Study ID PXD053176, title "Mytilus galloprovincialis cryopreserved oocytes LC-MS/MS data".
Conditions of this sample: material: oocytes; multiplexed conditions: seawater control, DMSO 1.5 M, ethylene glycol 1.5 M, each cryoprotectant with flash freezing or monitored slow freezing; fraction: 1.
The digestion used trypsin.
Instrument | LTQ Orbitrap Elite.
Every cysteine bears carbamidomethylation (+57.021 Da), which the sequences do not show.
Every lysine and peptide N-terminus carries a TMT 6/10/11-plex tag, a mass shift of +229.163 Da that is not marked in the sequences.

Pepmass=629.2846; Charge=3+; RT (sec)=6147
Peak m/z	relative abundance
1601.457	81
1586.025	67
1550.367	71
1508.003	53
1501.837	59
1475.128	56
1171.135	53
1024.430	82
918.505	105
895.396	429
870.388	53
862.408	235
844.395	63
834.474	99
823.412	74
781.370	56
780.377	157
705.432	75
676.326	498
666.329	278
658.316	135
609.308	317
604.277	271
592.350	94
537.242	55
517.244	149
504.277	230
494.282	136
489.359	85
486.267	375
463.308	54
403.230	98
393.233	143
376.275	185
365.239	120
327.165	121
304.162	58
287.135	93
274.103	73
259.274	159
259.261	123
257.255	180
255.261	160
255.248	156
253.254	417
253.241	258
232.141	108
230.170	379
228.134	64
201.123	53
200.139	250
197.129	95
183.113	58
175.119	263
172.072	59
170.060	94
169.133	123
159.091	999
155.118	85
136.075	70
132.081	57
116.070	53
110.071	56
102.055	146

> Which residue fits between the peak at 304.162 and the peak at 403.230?
The observed gap, 99.068, agrees with the residue mass of valine (V), 99.068.

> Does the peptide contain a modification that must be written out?
None to report.

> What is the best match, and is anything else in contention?
YTDGNDEWGDTVER
Match confidence: very high, 99%
Other possibilities: none in contention

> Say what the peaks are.
E immonium 102.055; Y immonium 136.075; W immonium 159.091; GN internal 172.072; y1 175.119; TV-H2O internal 183.113; TV internal 201.123; tag ion 230.170; TDG internal 274.103; y2-NH3 287.135; y2 304.162; a1 365.239; b1 393.233; y3 403.230; y4-H2O 486.267; b2 494.282; y4 504.277; b3 609.308; y6-H2O 658.316; b4 666.329; y6 676.326; b5 780.377; y7-H2O 844.395; y7 862.408; b6 895.396